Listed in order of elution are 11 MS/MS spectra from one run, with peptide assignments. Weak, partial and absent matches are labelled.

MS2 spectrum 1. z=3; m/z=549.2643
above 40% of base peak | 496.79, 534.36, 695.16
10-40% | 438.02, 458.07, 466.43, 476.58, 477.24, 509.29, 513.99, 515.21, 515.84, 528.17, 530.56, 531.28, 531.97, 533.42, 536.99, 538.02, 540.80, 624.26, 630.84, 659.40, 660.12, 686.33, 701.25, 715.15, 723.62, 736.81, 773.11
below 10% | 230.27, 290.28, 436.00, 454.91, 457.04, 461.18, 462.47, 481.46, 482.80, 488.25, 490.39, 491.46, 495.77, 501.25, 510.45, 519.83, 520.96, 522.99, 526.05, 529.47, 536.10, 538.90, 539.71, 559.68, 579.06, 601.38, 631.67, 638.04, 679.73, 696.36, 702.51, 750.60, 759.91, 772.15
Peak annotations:
y2 +DR	290.28
y4 +AE	490.39
y7^2 +KK[Carbamidomethyl]Q	466.43
y11^2	659.40
y12^2 +Q	723.62
b7	715.15
Best candidate: AEQAEADKK[Carbamidomethyl]QAEDR
Confidence: unlikely
Runners-up: [Carbamidomethyl]-AEQAEADKKQAEDR (unlikely); AEQAEADK[Carbamidomethyl]KQAEDR (unlikely); AE[Carbamidomethyl]QAEADKKQAEDR (unlikely)
The peaks do not settle the modification site.
Measured neutral mass: 1644.771 Da

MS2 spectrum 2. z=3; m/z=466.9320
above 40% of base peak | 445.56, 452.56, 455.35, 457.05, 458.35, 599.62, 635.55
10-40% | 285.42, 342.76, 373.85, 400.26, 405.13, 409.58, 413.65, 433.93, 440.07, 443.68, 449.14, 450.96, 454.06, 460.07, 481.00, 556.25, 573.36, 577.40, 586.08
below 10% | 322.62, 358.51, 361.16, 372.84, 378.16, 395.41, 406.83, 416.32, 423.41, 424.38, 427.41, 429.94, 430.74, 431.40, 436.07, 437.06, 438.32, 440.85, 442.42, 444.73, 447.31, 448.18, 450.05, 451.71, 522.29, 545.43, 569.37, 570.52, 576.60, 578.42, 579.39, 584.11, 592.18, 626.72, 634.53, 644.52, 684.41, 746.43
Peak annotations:
y3 +K[Carbamidomethyl]QK	460.07
y4 +L	573.36
y5 +A	644.52
y9^2	522.29
b4	427.41
b5 +E	556.25
b6 +Q	684.41
b6^2	342.76
b8^2 +AA	413.65
Best candidate: RAQAEQAALK[Carbamidomethyl]QK
Confidence: likely
Measured neutral mass: 1397.774 Da

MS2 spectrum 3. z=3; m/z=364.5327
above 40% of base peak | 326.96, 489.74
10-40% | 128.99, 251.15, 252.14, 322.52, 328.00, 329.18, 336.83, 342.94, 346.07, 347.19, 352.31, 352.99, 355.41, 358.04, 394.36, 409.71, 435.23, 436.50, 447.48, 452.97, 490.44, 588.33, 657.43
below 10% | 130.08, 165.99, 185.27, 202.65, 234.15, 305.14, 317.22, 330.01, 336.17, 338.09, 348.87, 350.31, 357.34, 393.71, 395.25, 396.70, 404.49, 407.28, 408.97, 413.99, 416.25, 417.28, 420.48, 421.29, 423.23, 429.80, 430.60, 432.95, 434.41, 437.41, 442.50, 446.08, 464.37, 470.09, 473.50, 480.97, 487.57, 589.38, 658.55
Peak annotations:
y2 +SK	234.15
y3 +A	305.14
y7	657.43
y7^2	329.18
y10^2 +HAL	489.74
y10^3	326.96
b2 +IH	251.15
b4 +AL	435.23
b6^2 +PT	317.22
b7^2 +G	346.07
b8^2 +D[Dehydrated]	394.36
b9^2 +A	429.80
b10^2 +S	473.50
b4-H2O	417.28
y7+i	658.55
Best candidate: IHALPTGD[Dehydrated]ASK
Confidence: possible
Runners-up: IHALPT[Dehydrated]GDASK (unlikely)
The peaks do not settle the modification site.
Protein's organism: Mus musculus
Measured neutral mass: 1090.576 Da

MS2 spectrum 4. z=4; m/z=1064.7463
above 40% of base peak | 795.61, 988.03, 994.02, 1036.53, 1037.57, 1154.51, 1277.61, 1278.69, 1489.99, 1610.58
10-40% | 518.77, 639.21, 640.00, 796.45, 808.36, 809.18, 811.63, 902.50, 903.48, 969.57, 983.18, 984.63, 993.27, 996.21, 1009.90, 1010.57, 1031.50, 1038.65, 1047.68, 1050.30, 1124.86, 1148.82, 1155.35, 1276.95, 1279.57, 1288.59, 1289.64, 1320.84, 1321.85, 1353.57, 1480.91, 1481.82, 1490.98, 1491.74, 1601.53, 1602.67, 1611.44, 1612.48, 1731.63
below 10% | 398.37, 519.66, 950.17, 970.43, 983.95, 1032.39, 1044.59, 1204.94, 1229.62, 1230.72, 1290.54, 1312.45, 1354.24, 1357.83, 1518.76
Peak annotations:
y8	1036.53
y10 +LQ	1277.61
b7	808.36
b23^2	1204.94
b27^2	1489.99
b27^3	994.02
b31^2	1731.63
y8^2 or b9^2	518.77
b29^2 or y28^2	1610.58
y10+i	1278.69
Best candidate: DSEDMVMVEGSAGTIQATHNFTSD[Carbamidomethyl]REILQNKENTFQR
Confidence: unlikely
Runners-up: DSEDMVMVEGSAGTIQATHNFTSDRE[Carbamidomethyl]ILQNKENTFQR (unlikely); DSEDMVMVEGSAGTIQATH[Carbamidomethyl]NFTSDREILQNKENTFQR (unlikely)
The peaks do not settle the modification site.
Measured neutral mass: 4254.956 Da

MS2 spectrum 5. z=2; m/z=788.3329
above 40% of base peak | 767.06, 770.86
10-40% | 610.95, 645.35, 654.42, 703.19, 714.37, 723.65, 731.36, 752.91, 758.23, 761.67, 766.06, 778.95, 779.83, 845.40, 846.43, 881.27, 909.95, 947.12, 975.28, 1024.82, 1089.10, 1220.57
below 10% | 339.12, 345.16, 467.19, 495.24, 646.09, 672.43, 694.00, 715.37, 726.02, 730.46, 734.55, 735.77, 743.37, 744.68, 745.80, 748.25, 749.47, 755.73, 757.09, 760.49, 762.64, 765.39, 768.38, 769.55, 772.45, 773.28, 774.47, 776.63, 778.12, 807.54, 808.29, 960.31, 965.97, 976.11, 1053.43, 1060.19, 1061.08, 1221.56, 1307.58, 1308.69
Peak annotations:
y3 +C[Carbamidomethyl]C[Carbamidomethyl]K	467.19
y10	1220.57
y10^2	610.95
y11 +S	1307.58
y11^2	654.42
y11-H2O^2	645.35
b3-NH3	339.12
b6-NH3	714.37
a7	760.49
y5 or b6	731.36
y7 or b8	845.40
b6-NH3+i	715.37
y10+i	1221.56
y11+i	1308.69
Best candidate: K[Carbamyl]PSPYDGGTYC[Carbamidomethyl]C[Carbamidomethyl]K
Confidence: possible
Runners-up: [Carbamyl]-KPSPYDGGTYC[Carbamidomethyl]C[Carbamidomethyl]K (unlikely)
The peaks do not settle the modification site.
Protein's organism: Mus musculus
Measured neutral mass: 1574.651 Da

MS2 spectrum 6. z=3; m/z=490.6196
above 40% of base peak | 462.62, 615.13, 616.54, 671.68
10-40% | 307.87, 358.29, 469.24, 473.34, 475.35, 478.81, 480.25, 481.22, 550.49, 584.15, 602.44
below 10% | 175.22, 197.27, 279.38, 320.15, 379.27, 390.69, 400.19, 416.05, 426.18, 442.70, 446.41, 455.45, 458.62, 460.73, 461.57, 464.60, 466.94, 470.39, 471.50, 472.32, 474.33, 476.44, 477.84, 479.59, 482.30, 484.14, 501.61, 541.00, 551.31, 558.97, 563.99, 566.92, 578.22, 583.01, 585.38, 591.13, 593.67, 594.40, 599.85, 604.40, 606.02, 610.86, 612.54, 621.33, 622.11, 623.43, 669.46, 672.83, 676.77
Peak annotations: no ion series assigned
Best candidate: no peptide assigned
Measured neutral mass: 1468.837 Da

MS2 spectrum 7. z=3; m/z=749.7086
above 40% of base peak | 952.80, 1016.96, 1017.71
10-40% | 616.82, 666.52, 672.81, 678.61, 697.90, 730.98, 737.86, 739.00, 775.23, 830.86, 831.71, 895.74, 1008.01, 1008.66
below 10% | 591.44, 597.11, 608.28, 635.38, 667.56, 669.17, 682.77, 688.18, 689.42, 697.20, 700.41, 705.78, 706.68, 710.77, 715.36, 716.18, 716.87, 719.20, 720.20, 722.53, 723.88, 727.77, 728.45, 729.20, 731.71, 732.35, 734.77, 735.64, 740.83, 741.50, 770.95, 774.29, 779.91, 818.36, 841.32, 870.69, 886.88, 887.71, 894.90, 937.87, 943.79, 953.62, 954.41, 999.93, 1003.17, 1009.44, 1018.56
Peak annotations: no ion series assigned
Best candidate: not identified
Measured neutral mass: 2246.104 Da

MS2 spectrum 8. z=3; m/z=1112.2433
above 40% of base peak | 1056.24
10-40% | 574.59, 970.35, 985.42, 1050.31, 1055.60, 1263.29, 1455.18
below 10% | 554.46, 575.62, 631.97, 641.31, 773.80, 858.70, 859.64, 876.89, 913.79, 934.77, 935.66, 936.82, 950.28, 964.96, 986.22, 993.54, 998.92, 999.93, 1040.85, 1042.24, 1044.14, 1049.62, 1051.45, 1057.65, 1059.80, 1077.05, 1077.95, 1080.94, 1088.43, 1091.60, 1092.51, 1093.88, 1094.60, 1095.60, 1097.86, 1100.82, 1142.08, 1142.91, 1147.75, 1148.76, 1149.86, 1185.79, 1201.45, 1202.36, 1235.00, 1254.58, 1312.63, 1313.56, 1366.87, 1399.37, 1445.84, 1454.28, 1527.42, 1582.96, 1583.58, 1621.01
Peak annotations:
y12	1147.75
y12^2	574.59
y16^2	773.80
y18^2 +GL	858.70
y21^2 +GPV	985.42
y22^2 +E	1049.62
y28^2	1312.63
y34^3	1055.60
b24^2	1094.60
Best candidate: GLP[Oxidation]GSP[Oxidation]GNVGPSGKEGPVGLP[Oxidation]GIDGRP[Oxidation]GPIGPAGPR
Confidence: unlikely
Measured neutral mass: 3333.708 Da

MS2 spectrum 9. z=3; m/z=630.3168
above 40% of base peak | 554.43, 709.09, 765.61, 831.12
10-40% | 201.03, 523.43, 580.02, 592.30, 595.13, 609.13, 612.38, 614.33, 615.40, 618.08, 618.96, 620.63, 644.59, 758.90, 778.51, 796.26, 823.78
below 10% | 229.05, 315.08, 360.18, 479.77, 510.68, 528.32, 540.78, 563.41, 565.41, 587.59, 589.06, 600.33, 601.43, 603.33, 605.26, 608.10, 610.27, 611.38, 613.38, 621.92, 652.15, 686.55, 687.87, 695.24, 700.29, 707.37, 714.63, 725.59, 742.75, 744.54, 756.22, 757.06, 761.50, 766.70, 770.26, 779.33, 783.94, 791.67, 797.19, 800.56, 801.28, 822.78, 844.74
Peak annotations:
y8^2	479.77
y9^2 +S	523.43
y10^2 +L	580.02
y11^2 +E	644.59
y13^2 +IE	765.61
y14^2 +M	831.12
y14^3	554.43
y15^3 +I	592.30
b3 +DIM	360.18
a2	201.03
y12^2 or b12^2	709.09
Best candidate: DIMIEELSHFSNR[Methyl]GAR
Confidence: likely
Runners-up: DIMIEELSHFSNRGAR[Methyl] (unlikely)
The peaks do not settle the modification site.
Measured neutral mass: 1887.929 Da

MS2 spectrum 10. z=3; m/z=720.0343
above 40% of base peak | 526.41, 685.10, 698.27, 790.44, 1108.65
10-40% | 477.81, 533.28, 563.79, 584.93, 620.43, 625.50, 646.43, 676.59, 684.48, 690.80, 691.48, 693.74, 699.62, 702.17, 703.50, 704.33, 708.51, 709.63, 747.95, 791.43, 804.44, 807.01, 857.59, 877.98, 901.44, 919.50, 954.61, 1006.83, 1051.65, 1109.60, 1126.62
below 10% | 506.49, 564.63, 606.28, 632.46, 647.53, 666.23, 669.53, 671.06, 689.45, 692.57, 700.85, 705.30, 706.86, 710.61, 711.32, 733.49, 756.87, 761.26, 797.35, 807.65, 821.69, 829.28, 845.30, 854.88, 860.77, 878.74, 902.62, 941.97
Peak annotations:
y4	533.28
y5 +L	646.43
y6 +S	733.49
y7 +G	790.44
y8 +E	919.50
b5	669.53
b6 +Q	797.35
b8^2 +VD	506.49
b9 +D	1126.62
b9^2	563.79
b10^2 +L	620.43
b11^2 +E	685.10
b13^2 +GS	756.87
b15^2 +LE	877.98
b16^2 +Q	941.97
b17^2 +E	1006.83
y8-H2O	901.44
y7+i	791.43
y8-H2O+i	902.62
Best candidate: [Carbamidomethyl]-IKLEQQVDDLEGSLEQEK
Confidence: unlikely
Runners-up: IK[Carbamidomethyl]LEQQVDDLEGSLEQEK (unlikely); IKLEQQVDD[Carbamidomethyl]LEGSLEQEK (unlikely); IKLE[Carbamidomethyl]QQVDDLEGSLEQEK (unlikely)
The peaks do not settle the modification site.
Measured neutral mass: 2157.081 Da

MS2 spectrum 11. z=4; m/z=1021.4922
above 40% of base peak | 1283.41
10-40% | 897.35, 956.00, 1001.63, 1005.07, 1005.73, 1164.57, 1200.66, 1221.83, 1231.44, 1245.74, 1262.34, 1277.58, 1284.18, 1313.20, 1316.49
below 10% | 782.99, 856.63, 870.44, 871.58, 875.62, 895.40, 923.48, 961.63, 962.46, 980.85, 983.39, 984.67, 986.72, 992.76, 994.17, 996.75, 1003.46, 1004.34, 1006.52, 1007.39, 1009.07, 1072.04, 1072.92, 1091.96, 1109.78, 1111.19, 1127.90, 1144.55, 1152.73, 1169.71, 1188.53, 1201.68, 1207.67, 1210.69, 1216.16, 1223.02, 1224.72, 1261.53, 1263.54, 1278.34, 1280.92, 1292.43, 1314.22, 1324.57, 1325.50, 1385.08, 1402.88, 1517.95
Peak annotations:
y7	870.44
y8 +I	983.39
y10 +GC[Carbamidomethyl]	1200.66
y23^2	1324.57
y32^3	1221.83
b16^2	897.35
b29^3	1072.04
b31^3 +NY	1164.57
b35^3	1313.20
b23^2 or y34^3	1283.41
y7+i	871.58
y10+i	1201.68
Best candidate: HVLATLGERLTEDEVEKLM[Oxidation]AGQEDSN[Deamidated]GC[Carbamidomethyl]INYEAFVK
Confidence: unlikely
Runners-up: HVLATLGERLTEDEVEKLM[Oxidation]AGQEDSNGC[Carbamidomethyl]INYEAFVK via the M+1 peak (unlikely)
The extra dalton could be deamidation or an isotope peak.
Measured neutral mass: 4081.940 Da

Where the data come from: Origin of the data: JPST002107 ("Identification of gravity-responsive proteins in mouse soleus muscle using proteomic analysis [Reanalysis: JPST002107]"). The sample was prepared from Mus musculus. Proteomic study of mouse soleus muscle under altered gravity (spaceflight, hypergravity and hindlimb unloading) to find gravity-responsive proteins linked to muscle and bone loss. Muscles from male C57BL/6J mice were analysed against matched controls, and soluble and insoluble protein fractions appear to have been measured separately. Experimental condition: strain: C57BL/6J; material: soleus muscle; treatment: hindlimb unloading. Digest: trypsin. Acquisition was done on LTQ Orbitrap Elite. Low-resolution MS/MS; allow 0.5 m/z on fragment masses.